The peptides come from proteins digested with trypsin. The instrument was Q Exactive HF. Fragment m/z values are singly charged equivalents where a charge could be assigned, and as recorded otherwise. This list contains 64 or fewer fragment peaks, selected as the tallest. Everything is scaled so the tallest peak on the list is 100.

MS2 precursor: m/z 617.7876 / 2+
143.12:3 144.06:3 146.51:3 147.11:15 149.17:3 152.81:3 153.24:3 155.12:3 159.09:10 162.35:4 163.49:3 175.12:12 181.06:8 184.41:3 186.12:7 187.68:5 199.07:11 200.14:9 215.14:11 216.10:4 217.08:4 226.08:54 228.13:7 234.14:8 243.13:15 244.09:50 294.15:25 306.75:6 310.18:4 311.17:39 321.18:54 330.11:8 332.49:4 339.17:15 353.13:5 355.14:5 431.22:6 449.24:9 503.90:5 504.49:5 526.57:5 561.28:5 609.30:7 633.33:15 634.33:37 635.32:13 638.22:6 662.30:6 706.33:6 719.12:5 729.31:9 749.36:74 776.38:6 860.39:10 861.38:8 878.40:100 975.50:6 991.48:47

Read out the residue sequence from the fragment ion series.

Since the precursor at m/z 617.7876 has charge 2+, its neutral mass is 1233.561 Da.

Take water plus a proton (19.018) as the start and read the y series from the C-terminus:
y1 147.11: +128.09 = K
y2 234.14: +87.03 = S
y3 321.18: +87.04 = S
y4 449.24: +128.06 = Q
y5 635.32: +186.08 = W
y6 749.36: +114.04 = N
y7 878.40: +129.04 = E
y8 991.48: +113.08 = L/I
End of the y ladder to MH+: 243.09 = a gap consistent with D + Q, or E + N, or G + W

The steps fix <243.09>LENWQSSK, where a mass stands for residues that they leave open. Any L could be I.

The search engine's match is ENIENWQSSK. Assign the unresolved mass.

Gap 243.09 -> EN (243.086)
The whole peptide comes to 1233.563 Da, against 1233.561 measured.

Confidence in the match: almost certain, 99%
Explained peaks: 147.11 = y1, 159.09 = imm W, 200.14 = int NI-CO, 215.14 = int IE-CO, 216.10 = a2, 226.08 = b2-H2O, 228.13 = int NI, 234.14 = y2, 243.13 = int IE, 244.09 = b2, 321.18 = y3, 339.17 = b3-H2O, 431.22 = y4-H2O, 449.24 = y4, 635.32 = y5, 749.36 = y6, 860.39 = y7-H2O, 861.38 = y7-NH3, 878.40 = y7, 991.48 = y8